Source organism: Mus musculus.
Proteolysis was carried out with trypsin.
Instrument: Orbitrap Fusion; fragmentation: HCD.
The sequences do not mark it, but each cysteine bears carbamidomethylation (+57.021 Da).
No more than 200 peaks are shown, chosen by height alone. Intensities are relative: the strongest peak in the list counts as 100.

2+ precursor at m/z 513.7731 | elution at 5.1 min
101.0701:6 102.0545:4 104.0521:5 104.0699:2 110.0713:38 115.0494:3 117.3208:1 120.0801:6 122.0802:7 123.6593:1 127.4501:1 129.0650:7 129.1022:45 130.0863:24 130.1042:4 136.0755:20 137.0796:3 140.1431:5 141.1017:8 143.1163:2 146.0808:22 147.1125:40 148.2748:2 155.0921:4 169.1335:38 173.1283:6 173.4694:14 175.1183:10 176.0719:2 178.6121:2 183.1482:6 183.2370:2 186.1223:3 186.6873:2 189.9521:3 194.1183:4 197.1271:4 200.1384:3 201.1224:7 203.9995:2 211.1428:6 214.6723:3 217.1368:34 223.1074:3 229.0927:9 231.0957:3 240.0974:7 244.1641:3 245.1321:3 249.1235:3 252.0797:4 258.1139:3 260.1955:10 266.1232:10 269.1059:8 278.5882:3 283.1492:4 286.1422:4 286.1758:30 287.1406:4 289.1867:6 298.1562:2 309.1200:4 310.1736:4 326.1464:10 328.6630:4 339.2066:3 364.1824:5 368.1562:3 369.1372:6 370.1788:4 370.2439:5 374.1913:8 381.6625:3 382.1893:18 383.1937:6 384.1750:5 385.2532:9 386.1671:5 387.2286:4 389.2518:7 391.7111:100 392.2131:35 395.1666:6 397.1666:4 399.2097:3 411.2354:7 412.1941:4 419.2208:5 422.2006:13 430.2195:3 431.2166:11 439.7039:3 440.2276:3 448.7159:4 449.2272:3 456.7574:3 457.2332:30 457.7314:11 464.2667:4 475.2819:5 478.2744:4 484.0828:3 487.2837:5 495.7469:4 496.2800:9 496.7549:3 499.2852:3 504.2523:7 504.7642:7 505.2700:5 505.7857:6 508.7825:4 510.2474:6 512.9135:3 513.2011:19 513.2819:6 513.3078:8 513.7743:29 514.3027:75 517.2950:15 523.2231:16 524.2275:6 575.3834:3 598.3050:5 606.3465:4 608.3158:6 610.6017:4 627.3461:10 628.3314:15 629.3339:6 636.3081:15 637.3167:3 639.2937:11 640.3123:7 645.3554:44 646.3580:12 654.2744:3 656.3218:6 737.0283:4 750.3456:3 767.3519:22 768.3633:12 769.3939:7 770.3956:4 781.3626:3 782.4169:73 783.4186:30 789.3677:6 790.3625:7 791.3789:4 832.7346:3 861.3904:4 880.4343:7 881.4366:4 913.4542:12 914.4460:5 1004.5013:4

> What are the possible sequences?
1. LMHQEQLK	99%

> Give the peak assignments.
{"147.1125": "y1", "260.1955": "y2", "517.2950": "y4", "645.3554": "y5", "782.4169": "y6", "391.7111": "y6^2", "913.4542": "y7", "457.2332": "y7^2", "245.1321": "b2", "382.1893": "b3", "510.2474": "b4", "639.2937": "b5", "767.3519": "b6", "384.1750": "b6^2", "880.4343": "b7", "129.1022": "y1-H2O", "130.0863": "y1-NH3", "370.2439": "y3-H2O", "499.2852": "y4-H2O", "627.3461": "y5-H2O", "628.3314": "y5-NH3", "448.7159": "y7-NH3^2", "364.1824": "b3-H2O", "217.1368": "a2", "504.7642": "p-H2O^2", "513.7743": "p^2", "266.1232": "int(HQ)", "269.1059": "int(MH)", "368.1562": "int(QEQ-H2O)", "386.1671": "int(QEQ)", "395.1666": "int(HQE)", "397.1666": "int(MHQ)", "523.2231": "int(HQEQ)", "101.0701": "Q immonium", "102.0545": "E immonium", "104.0521": "M immonium", "110.0713": "H immonium", "130.1042": "y1-H2O+i", "383.1937": "b3+i", "392.2131": "y6^2+i", "457.7314": "y7^2+i", "505.2700": "p-H2O^2+i", "524.2275": "int(HQEQ)+i", "629.3339": "y5-NH3+i", "646.3580": "y5+i", "783.4186": "y6+i", "881.4366": "b7+i"}